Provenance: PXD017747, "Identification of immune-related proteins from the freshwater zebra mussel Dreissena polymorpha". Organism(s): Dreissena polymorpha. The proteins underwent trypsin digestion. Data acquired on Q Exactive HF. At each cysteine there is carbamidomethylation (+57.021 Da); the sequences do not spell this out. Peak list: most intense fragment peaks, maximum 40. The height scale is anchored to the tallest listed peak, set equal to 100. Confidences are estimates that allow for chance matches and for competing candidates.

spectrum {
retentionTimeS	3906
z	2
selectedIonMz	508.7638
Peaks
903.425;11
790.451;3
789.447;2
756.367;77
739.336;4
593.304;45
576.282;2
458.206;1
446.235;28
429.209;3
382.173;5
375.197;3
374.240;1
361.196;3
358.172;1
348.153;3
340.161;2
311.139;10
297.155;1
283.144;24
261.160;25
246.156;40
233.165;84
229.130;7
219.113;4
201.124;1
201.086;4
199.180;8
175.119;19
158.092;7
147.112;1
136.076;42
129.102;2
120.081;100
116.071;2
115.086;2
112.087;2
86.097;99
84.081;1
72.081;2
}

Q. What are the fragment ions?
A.
86.097: Imm-L/I
112.087: Imm-R-NH3
120.081: Imm-F
136.076: Imm-Y
158.092: y1-NH3
175.119: y1
201.086: internal-AE
219.113: internal-FA
229.130: y2-NH3
233.165: a2
246.156: y2
261.160: b2
283.144: internal-FY-CO
297.155: y5²⁺
311.139: internal-FY
348.153: internal-FAE
358.172: y3-NH3
375.197: y3
382.173: internal-YFA
429.209: y4-NH3
446.235: y4
458.206: internal-FYF
576.282: y5-NH3
593.304: y5
739.336: y6-NH3
756.367: y6

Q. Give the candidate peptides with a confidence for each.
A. LFYFAEAR
Confidence in the match: high, 99%

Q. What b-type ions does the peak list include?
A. b2.

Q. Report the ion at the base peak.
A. m/z 120.081 is labelled Imm-F, which refers to the immonium ion of phenylalanine.

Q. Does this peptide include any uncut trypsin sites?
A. The peptide contains none.